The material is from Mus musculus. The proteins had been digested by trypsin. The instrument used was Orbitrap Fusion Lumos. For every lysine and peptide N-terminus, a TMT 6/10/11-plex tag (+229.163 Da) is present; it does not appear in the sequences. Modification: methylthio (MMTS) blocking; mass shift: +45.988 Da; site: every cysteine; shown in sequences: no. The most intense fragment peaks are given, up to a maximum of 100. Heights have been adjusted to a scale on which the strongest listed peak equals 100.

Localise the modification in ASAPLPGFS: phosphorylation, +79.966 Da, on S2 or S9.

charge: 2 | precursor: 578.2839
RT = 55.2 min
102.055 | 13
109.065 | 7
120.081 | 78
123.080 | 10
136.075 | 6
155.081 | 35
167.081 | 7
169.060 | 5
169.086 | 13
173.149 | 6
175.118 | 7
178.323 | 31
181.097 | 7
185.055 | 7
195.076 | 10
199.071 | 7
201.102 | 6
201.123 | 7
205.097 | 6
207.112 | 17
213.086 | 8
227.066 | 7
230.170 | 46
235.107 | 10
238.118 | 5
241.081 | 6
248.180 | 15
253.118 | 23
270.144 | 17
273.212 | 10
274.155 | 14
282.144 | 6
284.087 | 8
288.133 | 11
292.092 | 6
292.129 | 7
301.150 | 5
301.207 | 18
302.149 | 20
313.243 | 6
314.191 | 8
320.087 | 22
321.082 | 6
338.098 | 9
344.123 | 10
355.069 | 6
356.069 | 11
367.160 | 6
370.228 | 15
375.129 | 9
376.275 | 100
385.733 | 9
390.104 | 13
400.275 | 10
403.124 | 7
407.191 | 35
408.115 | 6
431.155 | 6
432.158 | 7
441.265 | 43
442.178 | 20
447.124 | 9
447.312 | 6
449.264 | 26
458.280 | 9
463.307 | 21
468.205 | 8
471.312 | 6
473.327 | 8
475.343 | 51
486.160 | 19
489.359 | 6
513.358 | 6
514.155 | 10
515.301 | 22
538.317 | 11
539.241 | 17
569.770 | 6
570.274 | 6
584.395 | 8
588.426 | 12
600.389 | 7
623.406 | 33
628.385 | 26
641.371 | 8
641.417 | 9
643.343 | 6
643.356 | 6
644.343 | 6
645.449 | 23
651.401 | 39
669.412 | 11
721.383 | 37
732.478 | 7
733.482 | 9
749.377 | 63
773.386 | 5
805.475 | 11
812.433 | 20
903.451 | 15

The observation of y2 at 253.118, y4 at 407.191 and b5 at 749.377 is consistent with S2 and inconsistent with S9. The peptide is AS[Phospho]APLPGFS, with the modification on S2.

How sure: 99%
Annotated peaks: {"120.08": "Imm-F", "230.17": "whole tag", "235.11": "y2-H2O", "253.12": "y2", "273.21": "a1", "292.13": "y3-H2O", "301.21": "b1", "302.15": "PGF internal", "370.23": "b2-H3PO4", "407.19": "y4", "441.27": "b3-H3PO4", "468.21": "b2", "538.32": "b4-H3PO4", "539.24": "b3", "569.77": "precursor-NH3²⁺", "570.27": "precursor-NH3²⁺ M+1", "651.40": "b5-H3PO4", "721.38": "a5", "749.38": "b5", "805.48": "b7-H3PO4", "903.45": "b7"}